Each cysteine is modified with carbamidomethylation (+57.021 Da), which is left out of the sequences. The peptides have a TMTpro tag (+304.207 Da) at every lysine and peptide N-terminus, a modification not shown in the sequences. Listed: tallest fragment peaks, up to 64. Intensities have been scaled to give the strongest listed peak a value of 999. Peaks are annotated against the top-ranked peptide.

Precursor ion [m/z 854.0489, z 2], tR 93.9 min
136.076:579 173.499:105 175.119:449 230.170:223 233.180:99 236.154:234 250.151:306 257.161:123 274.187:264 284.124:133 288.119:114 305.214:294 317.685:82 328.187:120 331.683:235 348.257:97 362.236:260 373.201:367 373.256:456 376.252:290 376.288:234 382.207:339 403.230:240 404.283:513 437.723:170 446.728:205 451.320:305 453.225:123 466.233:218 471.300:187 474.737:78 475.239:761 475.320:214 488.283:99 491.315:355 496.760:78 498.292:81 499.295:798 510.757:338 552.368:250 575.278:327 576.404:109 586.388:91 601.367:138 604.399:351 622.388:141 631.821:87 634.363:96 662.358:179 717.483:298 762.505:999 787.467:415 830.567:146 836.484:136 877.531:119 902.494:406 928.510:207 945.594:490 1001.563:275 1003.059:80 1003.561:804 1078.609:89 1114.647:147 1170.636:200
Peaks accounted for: y1+ (451.320); y2+ (552.368); y4+ (762.505); y5+ (877.531); b1+ (404.283); b2+ (491.315); b3+ (604.399); b4+ (717.483); b5+ (830.567); b6+ (945.594); b3-H2O+ (586.388); a1+ (376.288); a3+ (576.404); tag ion (305.214)
Proposed peptides:
#1 VSIILDPLTK 0.99
Formula: C67[13C]14H141N13[15N]4O21; Intensity explained: 27%; Bonds covered: 8 of 9; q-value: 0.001; Stretches of unproven order: P7-L8

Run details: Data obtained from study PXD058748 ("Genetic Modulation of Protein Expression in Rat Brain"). Source organism: Rattus norvegicus. The sample: material: whole brain. Protease used: trypsin. Instrument = Orbitrap Fusion; fragmentation = HCD.